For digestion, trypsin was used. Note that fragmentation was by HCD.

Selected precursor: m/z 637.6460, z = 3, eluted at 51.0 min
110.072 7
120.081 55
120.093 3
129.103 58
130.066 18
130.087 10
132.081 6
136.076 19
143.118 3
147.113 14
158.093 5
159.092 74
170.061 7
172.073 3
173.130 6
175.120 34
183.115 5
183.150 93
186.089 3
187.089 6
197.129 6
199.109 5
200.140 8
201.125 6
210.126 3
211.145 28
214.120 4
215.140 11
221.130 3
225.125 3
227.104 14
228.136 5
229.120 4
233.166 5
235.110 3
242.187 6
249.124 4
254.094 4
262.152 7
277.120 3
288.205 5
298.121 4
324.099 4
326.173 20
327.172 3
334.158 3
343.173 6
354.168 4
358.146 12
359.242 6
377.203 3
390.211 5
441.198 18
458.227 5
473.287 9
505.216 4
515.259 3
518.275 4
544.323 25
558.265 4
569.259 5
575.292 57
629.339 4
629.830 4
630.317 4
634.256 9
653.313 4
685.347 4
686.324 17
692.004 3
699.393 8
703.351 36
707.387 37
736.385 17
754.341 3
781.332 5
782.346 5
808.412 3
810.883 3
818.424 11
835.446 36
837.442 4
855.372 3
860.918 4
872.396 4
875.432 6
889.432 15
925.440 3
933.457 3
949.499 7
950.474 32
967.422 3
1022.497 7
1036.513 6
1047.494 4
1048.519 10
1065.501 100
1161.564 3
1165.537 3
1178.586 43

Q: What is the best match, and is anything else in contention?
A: LKPEMFEFWQGQQSR - almost certain

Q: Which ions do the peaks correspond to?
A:
Imm-F	120.08
y1-NH3	158.09
Imm-W	159.09
y1	175.12
b2	242.19
y2	262.15
y6-H2O++	343.17
internal PEM	358.15
y3	390.21
internal PEMF	505.22
y4	518.28
y5-NH3	558.27
y5	575.29
internal PEMFE	634.26
y6-H2O	685.35
y6-NH3	686.32
y6	703.35
y7-NH3	872.40
b7	875.43
y7	889.43
b8	1022.50
y8	1036.51
y9	1165.54

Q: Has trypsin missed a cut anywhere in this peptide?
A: Count: 0.

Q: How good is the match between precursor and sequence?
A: Theoretical m/z 637.6454; mass error +0.9 ppm.